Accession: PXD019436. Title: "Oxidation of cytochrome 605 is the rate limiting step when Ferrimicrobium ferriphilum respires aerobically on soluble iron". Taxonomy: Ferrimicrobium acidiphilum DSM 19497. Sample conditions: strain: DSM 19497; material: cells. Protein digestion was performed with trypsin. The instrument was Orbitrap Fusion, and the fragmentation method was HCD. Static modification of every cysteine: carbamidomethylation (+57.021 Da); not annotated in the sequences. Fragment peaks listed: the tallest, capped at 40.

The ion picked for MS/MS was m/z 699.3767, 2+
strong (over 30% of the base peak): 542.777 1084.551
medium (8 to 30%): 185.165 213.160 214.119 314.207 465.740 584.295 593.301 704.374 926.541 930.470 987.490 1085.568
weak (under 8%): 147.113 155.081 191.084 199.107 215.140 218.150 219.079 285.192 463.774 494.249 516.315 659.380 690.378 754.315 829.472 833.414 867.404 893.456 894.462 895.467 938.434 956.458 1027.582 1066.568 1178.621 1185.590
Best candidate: VLTPGPEGMGGAIAK (99%)
Precursor error: +0.3 ppm
Backbone bonds with an ion: 9 of 14
Organism: Ferrimicrobium acidiphilum
Measured neutral mass: 1396.739 Da
Termini: one end was not made by the enzyme
Order taken from the database: V1-L2, G8-M9, G10-I13
Assigned peaks: 147.113 = y1, 155.081 = int PG, 185.165 = a2, 199.107 = int TP, 213.160 = b2, 215.140 = int LT, 218.150 = y2, 314.207 = b3, 465.740 = y10^2, 494.249 = y11^2, 516.315 = y6, 542.777 = y12^2, 584.295 = y13-H2O^2, 593.301 = y13^2, 690.378 = prec-H2O^2, 704.374 = y8, 833.414 = y9, 930.470 = y10, 987.490 = y11, 1084.551 = y12, 1185.590 = y13